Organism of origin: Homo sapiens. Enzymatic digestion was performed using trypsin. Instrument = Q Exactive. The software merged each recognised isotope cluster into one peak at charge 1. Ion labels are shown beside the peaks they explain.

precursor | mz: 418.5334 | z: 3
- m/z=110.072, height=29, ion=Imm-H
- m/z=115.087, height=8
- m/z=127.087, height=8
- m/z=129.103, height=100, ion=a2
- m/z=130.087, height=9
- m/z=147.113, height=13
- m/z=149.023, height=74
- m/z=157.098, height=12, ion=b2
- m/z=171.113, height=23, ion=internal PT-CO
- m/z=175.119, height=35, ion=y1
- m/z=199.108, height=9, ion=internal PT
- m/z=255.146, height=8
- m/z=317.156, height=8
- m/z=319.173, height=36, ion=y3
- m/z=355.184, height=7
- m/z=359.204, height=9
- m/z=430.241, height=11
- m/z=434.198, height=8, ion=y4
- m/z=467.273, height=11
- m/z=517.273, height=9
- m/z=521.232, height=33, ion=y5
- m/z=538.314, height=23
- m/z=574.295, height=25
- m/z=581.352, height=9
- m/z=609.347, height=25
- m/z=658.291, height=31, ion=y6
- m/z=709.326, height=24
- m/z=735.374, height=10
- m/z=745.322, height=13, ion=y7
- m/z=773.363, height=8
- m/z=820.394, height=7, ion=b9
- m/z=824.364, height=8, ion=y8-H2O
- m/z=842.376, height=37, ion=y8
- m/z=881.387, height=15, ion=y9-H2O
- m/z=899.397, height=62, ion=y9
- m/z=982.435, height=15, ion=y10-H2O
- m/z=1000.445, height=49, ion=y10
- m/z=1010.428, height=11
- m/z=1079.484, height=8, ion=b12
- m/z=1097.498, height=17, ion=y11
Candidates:
  GVPTGPSHSDSGR (99%)
Mods: none
Monoisotopic mass: 1252.5796 Da
Precursor error: -1.0 ppm
Matched intensity: 64%
Cleavages seen: 10 of 12
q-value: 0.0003
Source protein: Leucine zipper putative tumor suppressor 2 (LZTS2, Q9BRK4)
Position in protein: 263-275
Measured neutral mass: 1252.578 Da